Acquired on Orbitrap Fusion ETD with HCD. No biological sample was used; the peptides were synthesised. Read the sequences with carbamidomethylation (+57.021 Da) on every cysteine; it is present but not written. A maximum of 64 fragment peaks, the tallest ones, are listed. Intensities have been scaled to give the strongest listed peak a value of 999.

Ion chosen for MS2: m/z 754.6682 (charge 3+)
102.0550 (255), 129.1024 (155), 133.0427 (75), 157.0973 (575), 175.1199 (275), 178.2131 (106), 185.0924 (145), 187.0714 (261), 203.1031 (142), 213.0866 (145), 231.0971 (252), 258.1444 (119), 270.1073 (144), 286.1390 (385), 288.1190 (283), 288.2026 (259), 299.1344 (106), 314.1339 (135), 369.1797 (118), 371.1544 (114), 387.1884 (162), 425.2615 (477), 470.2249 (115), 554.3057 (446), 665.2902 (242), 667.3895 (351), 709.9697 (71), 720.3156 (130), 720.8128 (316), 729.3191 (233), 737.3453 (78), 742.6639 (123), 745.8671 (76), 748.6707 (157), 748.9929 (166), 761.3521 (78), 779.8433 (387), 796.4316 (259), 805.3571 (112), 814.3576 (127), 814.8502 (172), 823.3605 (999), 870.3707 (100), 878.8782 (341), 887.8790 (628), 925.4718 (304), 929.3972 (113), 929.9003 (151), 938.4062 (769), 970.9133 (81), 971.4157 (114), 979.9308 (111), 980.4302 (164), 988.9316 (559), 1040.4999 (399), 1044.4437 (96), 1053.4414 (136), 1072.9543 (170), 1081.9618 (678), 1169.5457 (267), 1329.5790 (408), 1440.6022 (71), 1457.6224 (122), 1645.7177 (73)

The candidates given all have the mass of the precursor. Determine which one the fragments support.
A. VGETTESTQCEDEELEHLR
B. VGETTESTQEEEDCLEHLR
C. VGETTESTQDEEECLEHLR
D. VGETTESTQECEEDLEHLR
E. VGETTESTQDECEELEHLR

A, which is VGETTESTQCEDEELEHLR. b and y ions matched: 26 for A, 22 for B, 22 for C, 23 for D and 24 for E.

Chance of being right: 99%
Annotation:
102.0550,imm E
129.1024,a2
133.0427,imm C(cam)
157.0973,b2
175.1199,y1
185.0924,internal TT-H2O
187.0714,internal GE
203.1031,internal TT
213.0866,internal ET-H2O
231.0971,internal ET
258.1444,a3
270.1073,internal GET-H2O
286.1390,b3
288.1190,internal GET
288.2026,y2
369.1797,b4-H2O
387.1884,b4
425.2615,y3
470.2249,b5-H2O
554.3057,y4
665.2902,y10++
667.3895,y5
720.3156,y11-H2O++
720.8128,y11-NH3++
729.3191,y11++
748.6707,prec-H2O+++
748.9929,prec-NH3+++
779.8433,y12++
796.4316,y6
805.3571,b8
814.3576,y13-H2O++
814.8502,y13-NH3++
823.3605,y13++
878.8782,y14-H2O++
887.8790,y14++
925.4718,y7
929.3972,y15-H2O++
929.9003,y15-NH3++
938.4062,y15++
979.9308,y16-H2O++
980.4302,y16-H2O++ isotope
988.9316,y16++
1040.4999,y8
1044.4437,b18++
1053.4414,y17++
1072.9543,y18-H2O++
1081.9618,y18++
1169.5457,y9
1329.5790,y10
1440.6022,y11-NH3
1457.6224,y11
1645.7177,y13